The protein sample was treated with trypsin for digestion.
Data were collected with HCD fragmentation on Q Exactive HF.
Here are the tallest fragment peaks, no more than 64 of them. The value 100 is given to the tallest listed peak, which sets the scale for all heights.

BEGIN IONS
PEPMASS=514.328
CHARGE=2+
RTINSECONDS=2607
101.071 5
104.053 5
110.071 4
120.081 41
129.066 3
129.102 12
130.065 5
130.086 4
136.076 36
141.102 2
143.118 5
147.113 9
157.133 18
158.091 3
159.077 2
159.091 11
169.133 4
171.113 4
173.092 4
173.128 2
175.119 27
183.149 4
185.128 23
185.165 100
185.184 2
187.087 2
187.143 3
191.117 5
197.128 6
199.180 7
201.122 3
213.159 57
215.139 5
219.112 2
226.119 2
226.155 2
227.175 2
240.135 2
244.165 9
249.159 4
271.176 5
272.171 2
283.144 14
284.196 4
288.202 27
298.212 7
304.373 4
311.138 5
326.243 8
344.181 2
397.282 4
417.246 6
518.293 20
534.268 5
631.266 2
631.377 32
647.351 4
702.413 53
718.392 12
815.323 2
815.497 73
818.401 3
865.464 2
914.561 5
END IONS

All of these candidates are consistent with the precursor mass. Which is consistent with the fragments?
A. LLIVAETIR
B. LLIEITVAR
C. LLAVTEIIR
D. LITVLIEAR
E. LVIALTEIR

Best fit: E

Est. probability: 99%
Interpreted peaks: internal IA-CO (157.133), y1-NH3 (158.091), y1 (175.119), internal IA (185.128), a2 (185.165), internal LT-CO (187.143), internal LT-H2O (197.128), b2 (213.159), internal LT (215.139), y2-NH3 (271.176), internal VIA (284.196), y2 (288.202), internal IAL (298.212), b3 (326.243), internal LTE (344.181), b4 (397.282), y3 (417.246), y4 (518.293), y5 (631.377), y6 (702.413), y7 (815.497), y8 (914.561)